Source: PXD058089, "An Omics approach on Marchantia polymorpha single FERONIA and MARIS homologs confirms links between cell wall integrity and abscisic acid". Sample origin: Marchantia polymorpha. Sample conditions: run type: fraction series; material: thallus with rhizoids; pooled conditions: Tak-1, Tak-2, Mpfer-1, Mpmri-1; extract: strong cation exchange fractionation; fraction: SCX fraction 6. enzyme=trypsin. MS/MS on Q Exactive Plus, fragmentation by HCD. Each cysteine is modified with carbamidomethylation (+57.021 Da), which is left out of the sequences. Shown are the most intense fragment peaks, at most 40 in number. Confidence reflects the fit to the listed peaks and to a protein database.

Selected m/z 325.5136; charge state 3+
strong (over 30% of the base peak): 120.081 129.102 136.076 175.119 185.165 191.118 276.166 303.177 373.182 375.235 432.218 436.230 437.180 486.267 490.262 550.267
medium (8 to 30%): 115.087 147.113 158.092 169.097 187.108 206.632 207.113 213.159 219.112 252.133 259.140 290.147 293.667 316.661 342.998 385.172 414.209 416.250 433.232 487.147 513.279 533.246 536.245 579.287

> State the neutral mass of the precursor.
973.519 Da, obtained as 3 × (m/z − 1.00728).

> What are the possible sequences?
SKPATDVTR
P(correct): 99%

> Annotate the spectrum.
ion	m/z
y1	175.119
y2	276.166
y3	375.235
y4	490.262
int PATD	385.172
y1-NH3	158.092
y2-NH3	259.140

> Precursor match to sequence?
The calculated m/z equals 325.5137; accordingly, the error equals -0.3 ppm.

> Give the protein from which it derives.
phenylalanine--tRNA ligase (AXG93_4225s1420, A0A176WRT3), residues 252 to 260.